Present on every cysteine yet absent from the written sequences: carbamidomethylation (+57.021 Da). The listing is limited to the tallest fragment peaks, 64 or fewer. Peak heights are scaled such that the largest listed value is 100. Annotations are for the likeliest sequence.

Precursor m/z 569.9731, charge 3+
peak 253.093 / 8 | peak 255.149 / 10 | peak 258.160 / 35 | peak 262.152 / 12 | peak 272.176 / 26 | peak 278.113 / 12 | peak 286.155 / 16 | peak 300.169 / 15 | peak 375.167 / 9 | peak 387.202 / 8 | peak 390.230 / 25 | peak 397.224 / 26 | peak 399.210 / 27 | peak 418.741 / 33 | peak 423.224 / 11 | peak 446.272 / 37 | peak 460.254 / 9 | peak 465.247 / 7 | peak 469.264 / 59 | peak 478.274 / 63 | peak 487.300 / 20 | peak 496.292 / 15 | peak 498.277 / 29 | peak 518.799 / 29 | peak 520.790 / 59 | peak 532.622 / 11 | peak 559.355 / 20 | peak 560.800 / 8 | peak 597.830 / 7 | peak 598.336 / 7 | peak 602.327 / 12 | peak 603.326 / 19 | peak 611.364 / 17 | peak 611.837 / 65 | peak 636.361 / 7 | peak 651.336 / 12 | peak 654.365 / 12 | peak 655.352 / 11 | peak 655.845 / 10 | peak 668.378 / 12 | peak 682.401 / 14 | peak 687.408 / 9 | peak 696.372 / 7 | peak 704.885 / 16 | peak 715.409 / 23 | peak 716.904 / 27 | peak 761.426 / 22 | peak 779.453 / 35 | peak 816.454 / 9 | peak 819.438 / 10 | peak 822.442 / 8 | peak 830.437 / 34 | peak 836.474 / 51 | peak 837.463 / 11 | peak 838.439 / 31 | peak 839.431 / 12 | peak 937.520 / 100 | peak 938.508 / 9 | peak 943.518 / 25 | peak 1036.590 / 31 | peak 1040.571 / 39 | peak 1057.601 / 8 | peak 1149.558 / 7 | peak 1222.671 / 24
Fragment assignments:
- y_4, 446.272
- y_5, 559.355
- y_6, 687.408
- y_7, 816.454
- y_9, 1057.601
- y_10(2+), 597.830
- y_11(2+), 655.352
- y_12(2+), 704.885
- y_13(2+), 761.426
- b_10, 1149.558
- y_9-NH3, 1040.571
- y_9-NH3(2+), 520.790
- y_12-NH3(2+), 696.372
- b_12-H2O(2+), 651.336
- y_10(2+)+i, 598.336
Best hit: ADLVDHIQEQLGTLR [99%]
Mods: none
Chemical formula: C73H122N22O25
Calculated monoisotopic mass: 1706.8951 Da
Precursor error: +1.4 ppm
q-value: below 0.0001
Protein match: RNA polymerase sigma-54 factor (rpoN, Q1DDF1)
Organism: Myxococcus xanthus
Neutral mass: 1706.897 Da
Order not shown by the fragments: A1-D2, I7-Q8, G12-R15
Probable co-eluting peptide: GGYPIWVTGPALVHSR [z=3] - y_2 262.152, b_3 278.113, b_4 375.167, y_3 399.210, y_4 498.277, y_5 611.364, y_6 682.401, y_7 779.453, y_8 836.474, y_9 937.520, y_10 1036.590, y_11 1222.671

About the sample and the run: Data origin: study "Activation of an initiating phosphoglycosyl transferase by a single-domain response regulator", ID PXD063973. The sample material stems from Myxococcus xanthus DK 1622. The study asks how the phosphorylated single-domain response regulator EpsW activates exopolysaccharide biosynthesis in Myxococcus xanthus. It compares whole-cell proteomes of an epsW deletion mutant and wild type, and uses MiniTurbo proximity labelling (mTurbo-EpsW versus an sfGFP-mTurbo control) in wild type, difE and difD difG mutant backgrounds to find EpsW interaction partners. Proteins were cut into peptides with trypsin. Spectra were acquired by HCD fragmentation; the instrument was Orbitrap Exploris 480.